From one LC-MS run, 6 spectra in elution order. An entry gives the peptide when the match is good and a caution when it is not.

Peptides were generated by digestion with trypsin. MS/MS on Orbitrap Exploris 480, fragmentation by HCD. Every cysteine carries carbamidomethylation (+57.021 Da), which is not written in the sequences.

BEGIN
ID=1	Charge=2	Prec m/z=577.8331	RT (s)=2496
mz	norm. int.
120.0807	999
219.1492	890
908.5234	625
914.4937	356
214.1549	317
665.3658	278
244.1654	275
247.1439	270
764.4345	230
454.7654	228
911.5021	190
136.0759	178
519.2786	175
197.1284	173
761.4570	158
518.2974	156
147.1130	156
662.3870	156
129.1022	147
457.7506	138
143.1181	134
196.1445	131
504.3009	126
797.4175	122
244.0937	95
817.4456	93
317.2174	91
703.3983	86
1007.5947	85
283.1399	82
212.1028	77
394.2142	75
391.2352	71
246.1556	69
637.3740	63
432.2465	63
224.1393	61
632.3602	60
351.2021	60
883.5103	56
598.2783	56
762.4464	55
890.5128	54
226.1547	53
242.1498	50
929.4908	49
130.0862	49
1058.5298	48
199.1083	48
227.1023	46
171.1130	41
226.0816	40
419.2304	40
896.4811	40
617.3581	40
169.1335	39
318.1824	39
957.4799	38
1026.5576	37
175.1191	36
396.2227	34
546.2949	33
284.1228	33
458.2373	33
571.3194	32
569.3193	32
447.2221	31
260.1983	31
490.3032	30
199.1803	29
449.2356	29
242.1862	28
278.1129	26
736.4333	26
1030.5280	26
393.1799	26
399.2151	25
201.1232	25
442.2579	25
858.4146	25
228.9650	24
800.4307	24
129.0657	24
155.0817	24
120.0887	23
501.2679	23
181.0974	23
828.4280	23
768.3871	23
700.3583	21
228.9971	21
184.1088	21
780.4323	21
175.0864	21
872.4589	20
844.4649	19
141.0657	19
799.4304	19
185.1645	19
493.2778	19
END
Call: FVFVK[+14.0157]EFPK (confidence 65%); else FVFVKE[+14.0157]FPK (confidence 20%)
Neutral mass: 1153.652 Da
Peaks accounted for, taking the likeliest candidate:
- imm. F, 120.08
- y1-H2O, 129.10
- y1-NH3, 130.09
- y1, 147.11
- a2, 219.15
- y2-H2O, 226.15
- internal-VK[+14.0157], 242.19
- y2, 244.17
- b2, 247.14
- y3, 391.24
- b3, 394.21
- internal-K[+14.0157]EF, 419.23
- y7^2, 454.77
- b4, 493.28
- y8^2, 504.30
- internal-FVK[+14.0157]E, 518.30
- prec-NH3^2, 569.32
- y5, 662.39
- y6, 761.46
- b6, 764.43
- a7, 883.51
- y7-H2O, 890.51
- y7, 908.52
- b7, 911.50
- y8, 1007.59

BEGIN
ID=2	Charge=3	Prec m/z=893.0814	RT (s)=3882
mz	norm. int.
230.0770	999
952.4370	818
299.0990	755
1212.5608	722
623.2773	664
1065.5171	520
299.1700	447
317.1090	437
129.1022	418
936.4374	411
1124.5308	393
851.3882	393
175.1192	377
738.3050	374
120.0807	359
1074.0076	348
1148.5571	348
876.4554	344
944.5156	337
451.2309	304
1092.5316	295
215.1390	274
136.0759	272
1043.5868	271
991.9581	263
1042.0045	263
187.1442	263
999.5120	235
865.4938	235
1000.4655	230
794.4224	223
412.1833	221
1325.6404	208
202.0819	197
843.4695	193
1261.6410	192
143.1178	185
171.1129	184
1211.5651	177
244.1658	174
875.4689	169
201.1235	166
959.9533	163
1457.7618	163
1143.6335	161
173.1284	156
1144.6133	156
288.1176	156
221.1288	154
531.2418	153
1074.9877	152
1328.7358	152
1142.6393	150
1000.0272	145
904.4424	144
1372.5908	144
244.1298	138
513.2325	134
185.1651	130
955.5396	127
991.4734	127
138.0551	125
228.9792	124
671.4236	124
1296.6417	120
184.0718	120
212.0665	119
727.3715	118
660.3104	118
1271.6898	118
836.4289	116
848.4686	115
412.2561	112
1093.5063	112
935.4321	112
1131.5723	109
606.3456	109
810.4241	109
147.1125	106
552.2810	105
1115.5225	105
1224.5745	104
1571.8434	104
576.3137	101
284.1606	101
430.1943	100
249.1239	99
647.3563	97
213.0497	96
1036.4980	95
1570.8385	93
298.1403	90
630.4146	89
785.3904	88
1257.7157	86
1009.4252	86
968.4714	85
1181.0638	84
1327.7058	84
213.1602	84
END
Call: NDSLTFQSGEDRLM[+15.9949]ITLDGDFER picked at isotope +2 (confidence 99%)
Chemical formula: C112H175N31O43S; Neutral mass: 2676.222 Da (M+2 peak); Order not fixed by the main ion series: N1-D2, F6-Q7, S8-R12, G19-D20, F21-E22
Peaks accounted for:
- imm. F, 120.08
- y1, 175.12
- a2, 202.08
- b2-H2O, 212.07
- b2-NH3, 213.05
- b2, 230.08
- b3-H2O, 299.10
- b3, 317.11
- b4-H2O, 412.18
- b4, 430.19
- y3, 451.23
- b5-H2O, 513.23
- b5, 531.24
- y5, 623.28
- y6, 738.31
- y7, 851.39
- y16^2, 935.43
- y8, 952.44
- y9, 1065.52
- y10-CH4SO, 1148.56
- y10, 1212.56
- y11-CH4SO, 1261.64
- y11, 1325.64

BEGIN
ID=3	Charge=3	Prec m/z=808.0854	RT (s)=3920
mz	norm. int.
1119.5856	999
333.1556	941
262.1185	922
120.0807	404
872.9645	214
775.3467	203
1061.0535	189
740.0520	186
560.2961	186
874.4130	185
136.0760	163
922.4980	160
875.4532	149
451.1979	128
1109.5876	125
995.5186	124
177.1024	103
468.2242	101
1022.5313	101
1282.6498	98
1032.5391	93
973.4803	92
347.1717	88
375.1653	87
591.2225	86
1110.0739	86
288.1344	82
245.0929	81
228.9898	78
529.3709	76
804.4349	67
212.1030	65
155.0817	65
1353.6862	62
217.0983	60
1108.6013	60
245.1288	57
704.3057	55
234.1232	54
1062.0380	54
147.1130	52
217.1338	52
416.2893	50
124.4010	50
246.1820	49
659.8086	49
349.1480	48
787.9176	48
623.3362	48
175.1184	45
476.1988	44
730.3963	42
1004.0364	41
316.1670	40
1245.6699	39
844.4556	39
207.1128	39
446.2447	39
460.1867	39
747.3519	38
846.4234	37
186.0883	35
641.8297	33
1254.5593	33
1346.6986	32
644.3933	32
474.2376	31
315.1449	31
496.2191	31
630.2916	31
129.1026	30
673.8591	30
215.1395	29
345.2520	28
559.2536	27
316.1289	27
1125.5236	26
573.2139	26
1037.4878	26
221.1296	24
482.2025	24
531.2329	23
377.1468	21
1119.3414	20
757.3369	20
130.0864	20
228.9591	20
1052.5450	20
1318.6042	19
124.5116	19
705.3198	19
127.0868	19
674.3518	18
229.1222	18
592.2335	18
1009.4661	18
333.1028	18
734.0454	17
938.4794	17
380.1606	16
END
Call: GFPGGYVGLDLTHLGESYIK[+14.0157]ER (confidence 55%); else GFPGGYVGLDLTHLGE[+14.0157]SYIKER (confidence 15%); else GFPGGYVGLDLTHLGESYIKE[+14.0157]R (confidence 15%)
Neutral mass: 2421.234 Da
Peaks accounted for, taking the likeliest candidate:
- imm. F, 120.08
- imm. Y, 136.08
- y1, 175.12
- a2, 177.10
- internal-PGG, 212.10
- internal-PGGY, 375.17
- internal-PGGYV, 474.24
- y10^2, 623.34
- y11^2, 673.86
- y12^2, 730.40
- y20^3, 740.05
- y13^2, 787.92
- y14^2, 844.46
- y15^2, 872.96
- y16^2, 922.50
- y7, 938.48
- y8, 995.52
- y17^2, 1004.04
- y18^2, 1032.54
- y19-NH3^2, 1052.55
- y19^2, 1061.05
- y9, 1108.60
- y20^2, 1109.59
- y10, 1245.67
- y11, 1346.70

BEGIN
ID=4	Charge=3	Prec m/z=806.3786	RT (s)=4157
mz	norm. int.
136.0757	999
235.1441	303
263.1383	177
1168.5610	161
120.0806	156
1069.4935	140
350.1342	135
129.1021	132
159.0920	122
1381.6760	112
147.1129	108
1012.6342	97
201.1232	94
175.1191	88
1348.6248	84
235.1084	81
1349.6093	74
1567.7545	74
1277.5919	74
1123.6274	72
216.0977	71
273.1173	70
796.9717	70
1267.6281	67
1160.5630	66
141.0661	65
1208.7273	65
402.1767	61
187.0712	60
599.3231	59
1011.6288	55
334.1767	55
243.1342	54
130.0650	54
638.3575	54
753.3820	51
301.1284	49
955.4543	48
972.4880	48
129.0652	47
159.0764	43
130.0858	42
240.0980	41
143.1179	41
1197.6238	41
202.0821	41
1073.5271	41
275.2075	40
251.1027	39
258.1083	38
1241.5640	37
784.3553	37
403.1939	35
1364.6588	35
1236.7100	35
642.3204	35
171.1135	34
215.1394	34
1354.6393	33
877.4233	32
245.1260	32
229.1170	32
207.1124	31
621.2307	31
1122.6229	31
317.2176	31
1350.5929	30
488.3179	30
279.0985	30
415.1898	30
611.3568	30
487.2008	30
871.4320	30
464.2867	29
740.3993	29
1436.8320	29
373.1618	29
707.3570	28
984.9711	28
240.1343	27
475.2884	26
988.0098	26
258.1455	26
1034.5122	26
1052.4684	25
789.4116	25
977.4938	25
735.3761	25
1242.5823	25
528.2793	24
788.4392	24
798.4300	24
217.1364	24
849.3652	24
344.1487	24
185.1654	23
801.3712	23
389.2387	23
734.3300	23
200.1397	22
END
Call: ADYVTNWWNVVNW[+15.9949]DYAEKK (confidence 90%)
Chemical formula: C113H153N27O33; Error: +0.6 ppm; Neutral mass: 2416.114 Da; Order not fixed by the main ion series: A1-D2, T5-N6, A16-E17
Peaks accounted for:
- y1-H2O, 129.10
- y1-NH3, 130.09
- imm. Y, 136.08
- y1, 147.11
- a2, 159.08
- imm. W, 159.09
- b2, 187.07
- internal-VT, 201.12
- internal-YA-CO, 207.11
- internal-TN, 216.10
- internal-YA, 235.11
- internal-YV-CO, 235.14
- internal-EK-H2O, 240.13
- internal-DY-CO, 251.10
- internal-EK, 258.15
- internal-YV, 263.14
- y2, 275.21
- internal-DY, 279.10
- internal-NW, 301.13
- b3, 350.13
- internal-TNW, 402.18
- y4, 475.29
- y5, 638.36
- y6-H2O, 735.38
- y6, 753.38
- y13^2, 877.42
- y7, 955.45
- y15^2, 984.97
- y16^2, 1034.51
- y8-NH3, 1052.47
- y8, 1069.49
- y9, 1168.56
- y10, 1267.63
- b11, 1348.62
- y11-NH3, 1364.66
- y11, 1381.68
- y12, 1567.75

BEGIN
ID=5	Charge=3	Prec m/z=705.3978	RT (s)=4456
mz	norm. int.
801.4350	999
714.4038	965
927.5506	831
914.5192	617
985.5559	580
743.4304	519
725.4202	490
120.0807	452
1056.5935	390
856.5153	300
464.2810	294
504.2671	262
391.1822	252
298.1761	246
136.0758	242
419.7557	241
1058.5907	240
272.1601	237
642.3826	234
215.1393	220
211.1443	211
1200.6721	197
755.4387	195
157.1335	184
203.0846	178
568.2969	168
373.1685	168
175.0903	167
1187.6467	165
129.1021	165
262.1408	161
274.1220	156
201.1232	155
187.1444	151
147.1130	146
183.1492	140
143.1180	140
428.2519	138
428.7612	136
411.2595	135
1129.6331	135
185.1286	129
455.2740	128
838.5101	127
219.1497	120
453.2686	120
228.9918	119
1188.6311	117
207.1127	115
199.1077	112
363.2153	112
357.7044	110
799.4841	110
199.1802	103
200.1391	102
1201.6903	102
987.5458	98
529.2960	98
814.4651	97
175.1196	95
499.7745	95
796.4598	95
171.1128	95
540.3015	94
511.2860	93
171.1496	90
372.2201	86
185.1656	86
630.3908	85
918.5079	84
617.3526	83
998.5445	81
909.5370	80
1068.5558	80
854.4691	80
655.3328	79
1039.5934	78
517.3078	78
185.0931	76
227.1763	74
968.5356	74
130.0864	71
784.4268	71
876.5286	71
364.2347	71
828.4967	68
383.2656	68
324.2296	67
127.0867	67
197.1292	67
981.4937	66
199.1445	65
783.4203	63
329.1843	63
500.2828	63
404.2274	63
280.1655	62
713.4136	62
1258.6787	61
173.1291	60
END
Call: GK[+14.0157]EVTLTIAMAAISPLIEDK (confidence 85%)
Chemical formula: C94H164N22O30S; Error: +0.5 ppm; Neutral mass: 2113.172 Da; Order not fixed by the main ion series: G1-K2
Peaks accounted for:
- y1-H2O, 129.10
- y1-NH3, 130.09
- y1, 147.11
- internal-IA-CO, 157.13
- internal-VT-CO, 173.13
- internal-AM-CO, 175.09
- internal-PL-CO, 183.15
- internal-SP, 185.09
- internal-IA, 185.13
- internal-TL-CO, 187.14
- internal-TL-H2O, 197.13
- internal-LI-CO, 199.18
- b2, 200.14
- internal-VT, 201.12
- internal-AM, 203.08
- internal-PL, 211.14
- internal-TL, 215.14
- internal-LI, 227.18
- y2, 262.14
- internal-K[+14.0157]E, 272.16
- internal-AMA, 274.12
- internal-ISP-H2O, 280.17
- internal-ISP, 298.18
- internal-PLI, 324.23
- b3, 329.18
- y6^2, 357.70
- b7-H2O^2, 363.22
- b7^2, 372.22
- y3-H2O, 373.17
- y3, 391.18
- internal-ISPL, 411.26
- b8-H2O^2, 419.76
- b4, 428.25
- b8^2, 428.76
- internal-PLIE, 453.27
- b9-H2O^2, 455.27
- b9^2, 464.28
- y4, 504.27
- b5-H2O, 511.29
- b5, 529.30
- internal-PLIED, 568.30
- y5, 617.35
- b6, 642.38
- y6, 714.40
- b7-H2O, 725.42
- b7, 743.43
- y7-H2O, 783.42
- y7, 801.44
- b8-H2O, 838.51
- b8, 856.52
- b9-H2O, 909.54
- y8, 914.52
- b18-NH3^2, 918.51
- b9, 927.55
- y9-NH3, 968.54
- y9, 985.56
- y10, 1056.59
- b10, 1058.59
- b11, 1129.63
- y11, 1187.65
- b12, 1200.67
- y12, 1258.68

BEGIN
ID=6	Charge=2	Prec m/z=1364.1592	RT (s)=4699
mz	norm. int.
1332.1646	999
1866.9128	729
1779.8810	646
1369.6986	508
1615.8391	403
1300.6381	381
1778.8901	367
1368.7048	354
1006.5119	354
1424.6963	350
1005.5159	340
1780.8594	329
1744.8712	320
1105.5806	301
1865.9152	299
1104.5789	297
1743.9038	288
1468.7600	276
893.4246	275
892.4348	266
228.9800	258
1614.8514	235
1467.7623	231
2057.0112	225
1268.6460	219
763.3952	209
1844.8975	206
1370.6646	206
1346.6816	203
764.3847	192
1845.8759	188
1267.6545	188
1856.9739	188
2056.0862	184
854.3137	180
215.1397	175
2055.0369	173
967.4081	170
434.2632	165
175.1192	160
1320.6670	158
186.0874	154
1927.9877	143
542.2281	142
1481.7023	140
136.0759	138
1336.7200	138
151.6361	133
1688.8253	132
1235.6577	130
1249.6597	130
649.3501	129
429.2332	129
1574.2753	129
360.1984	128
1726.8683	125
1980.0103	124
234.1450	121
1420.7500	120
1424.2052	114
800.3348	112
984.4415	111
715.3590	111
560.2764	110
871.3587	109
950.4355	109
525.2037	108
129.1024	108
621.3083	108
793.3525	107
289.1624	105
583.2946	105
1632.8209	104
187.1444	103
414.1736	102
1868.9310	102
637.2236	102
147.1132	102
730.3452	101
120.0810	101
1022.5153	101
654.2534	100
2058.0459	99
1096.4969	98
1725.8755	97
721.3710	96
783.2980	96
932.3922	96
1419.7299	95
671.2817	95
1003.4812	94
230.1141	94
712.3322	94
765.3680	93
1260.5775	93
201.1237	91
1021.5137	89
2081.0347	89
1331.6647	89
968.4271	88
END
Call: TIVDMSTISPSVSM[+15.9949]ELATQVFNAGGR (confidence 90%)
Chemical formula: C115H191N31O41S2; Error: -7.9 ppm; Neutral mass: 2726.304 Da; Order not fixed by the main ion series: T1-I2, V3-D4, P10-A17, T18-V20, F21-N22
Peaks accounted for:
- imm. F, 120.08
- y1, 175.12
- a2, 187.14
- b2, 215.14
- y3, 289.16
- y4, 360.20
- b4, 429.23
- b5, 560.28
- y6, 621.31
- b7-H2O, 730.35
- y10-NH3, 1003.48
- b13-H2O, 1300.64
- b17, 1778.89
- y17, 1779.88
- y18, 1866.91
- y19, 1980.01
- y20, 2081.03